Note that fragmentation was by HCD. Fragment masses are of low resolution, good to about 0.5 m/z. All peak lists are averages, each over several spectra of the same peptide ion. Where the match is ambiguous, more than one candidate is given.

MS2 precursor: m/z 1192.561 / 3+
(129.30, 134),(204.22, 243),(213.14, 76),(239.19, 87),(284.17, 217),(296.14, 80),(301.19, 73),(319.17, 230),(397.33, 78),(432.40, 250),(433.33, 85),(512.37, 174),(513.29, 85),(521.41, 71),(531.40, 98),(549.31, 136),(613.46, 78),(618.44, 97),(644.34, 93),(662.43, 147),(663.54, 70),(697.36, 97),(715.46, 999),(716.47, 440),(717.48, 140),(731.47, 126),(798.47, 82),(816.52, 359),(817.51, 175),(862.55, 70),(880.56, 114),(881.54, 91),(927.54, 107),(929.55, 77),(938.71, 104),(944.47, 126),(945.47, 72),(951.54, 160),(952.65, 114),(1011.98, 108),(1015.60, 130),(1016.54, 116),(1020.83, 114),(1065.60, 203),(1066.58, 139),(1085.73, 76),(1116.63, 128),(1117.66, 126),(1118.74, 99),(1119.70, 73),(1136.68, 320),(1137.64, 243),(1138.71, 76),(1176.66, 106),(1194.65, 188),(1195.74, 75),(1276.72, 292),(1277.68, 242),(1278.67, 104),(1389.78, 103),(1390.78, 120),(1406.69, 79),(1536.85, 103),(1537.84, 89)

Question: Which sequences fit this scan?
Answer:
- HTGPGVLSMANAGPDTNGSQFFIC[Carbamidomethyl]TAQTPWLDGK (prob. 99%)

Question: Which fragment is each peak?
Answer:
- y2, 204.22
- y3, 319.17
- y4, 432.40
- y5, 618.44
- y6, 715.46
- y7, 816.52
- y8, 944.47
- y9, 1015.60
- y10, 1116.63
- y11, 1276.72
- y12, 1389.78
- y13, 1536.85
- b2, 239.19
- b3, 296.14
- b6, 549.31
- b7, 662.43
- b9, 880.56
- b10, 951.54
- b11, 1065.60
- b12, 1136.68
- b21 2+, 1020.83
- y3-H2O, 301.19
- y6-H2O, 697.36
- y7-H2O, 798.47
- y8-NH3, 927.54
- b6-H2O, 531.40
- b7-H2O, 644.34
- b8-H2O, 731.47
- b9-H2O, 862.55
- b13-NH3, 1176.66
- a6, 521.41
- y4 13C, 433.33
- b7 13C, 663.54
- y6 13C, 716.47
- y7 13C, 817.51
- y8 13C, 945.47
- b10 13C, 952.65
- b11 13C, 1066.58
- b12 13C, 1137.64
- y11 13C, 1277.68
- y13 13C, 1537.84

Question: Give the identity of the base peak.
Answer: That peak, m/z 715.46, is y6: the last 6 residues (PWLDGK), charge 1+.

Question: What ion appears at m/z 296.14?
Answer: The ion b3 accounts for m/z 296.14: the first 3 residues (HTG), charge 1+.